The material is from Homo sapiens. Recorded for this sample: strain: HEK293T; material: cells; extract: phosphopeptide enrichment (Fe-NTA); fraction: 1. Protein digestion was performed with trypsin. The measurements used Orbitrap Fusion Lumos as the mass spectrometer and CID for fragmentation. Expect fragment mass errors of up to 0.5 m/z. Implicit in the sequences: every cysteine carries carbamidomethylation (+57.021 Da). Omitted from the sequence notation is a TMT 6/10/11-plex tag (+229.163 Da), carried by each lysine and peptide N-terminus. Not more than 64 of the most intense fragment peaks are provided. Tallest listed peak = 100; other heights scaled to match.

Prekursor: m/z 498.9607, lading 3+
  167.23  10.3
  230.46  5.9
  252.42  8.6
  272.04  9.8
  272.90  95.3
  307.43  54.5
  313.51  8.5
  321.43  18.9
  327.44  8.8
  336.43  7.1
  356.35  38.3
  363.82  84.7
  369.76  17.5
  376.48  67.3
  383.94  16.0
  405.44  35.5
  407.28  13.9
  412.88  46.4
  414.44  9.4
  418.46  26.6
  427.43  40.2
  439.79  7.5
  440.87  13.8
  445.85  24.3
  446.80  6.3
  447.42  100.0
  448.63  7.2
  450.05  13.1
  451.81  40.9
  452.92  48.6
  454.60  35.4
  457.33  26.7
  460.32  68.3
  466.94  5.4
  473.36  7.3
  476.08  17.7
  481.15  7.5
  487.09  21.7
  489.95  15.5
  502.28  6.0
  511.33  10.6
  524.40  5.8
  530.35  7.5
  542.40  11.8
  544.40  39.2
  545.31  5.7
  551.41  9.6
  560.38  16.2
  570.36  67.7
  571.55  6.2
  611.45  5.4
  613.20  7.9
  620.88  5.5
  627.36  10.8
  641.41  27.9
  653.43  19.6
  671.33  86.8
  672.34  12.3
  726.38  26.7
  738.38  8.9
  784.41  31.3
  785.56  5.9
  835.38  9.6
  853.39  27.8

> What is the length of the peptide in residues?
9 amino acid residues.

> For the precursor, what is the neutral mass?
In daltons, 1493.860, from (m/z − 1.00728) × 3.

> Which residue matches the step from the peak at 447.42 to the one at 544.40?
The step is 96.98; proline (P) has residue mass 97.05 and matches it.

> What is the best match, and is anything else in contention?
1) LNLTLS[+79.9663]PAK [99%]

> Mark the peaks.
272.90 [y3++], 307.43 [y4-H3PO4++], 327.44 [b4-H2O++], 336.43 [b4++], 356.35 [y4++], 363.82 [y5-H3PO4++], 376.48 [y1], 383.94 [b5-H2O++], 412.88 [y5++], 414.44 [y6-H3PO4++], 427.43 [b6-H3PO4++], 447.42 [y2], 457.33 [b2], 476.08 [b7-H3PO4++ or b6++], 542.40 [a3], 544.40 [y3], 545.31 [y3 isotope], 551.41 [b8-H2O++], 560.38 [b8++], 570.36 [b3], 571.55 [b3 isotope], 653.43 [b4-H2O], 671.33 [b4], 672.34 [b4 isotope], 784.41 [b5], 785.56 [b5 isotope]

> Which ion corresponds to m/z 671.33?
m/z 671.33 is labelled b4, which refers to the first 4 residues (LNLT), charge 1+.

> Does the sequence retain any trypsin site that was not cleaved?
No missed sites.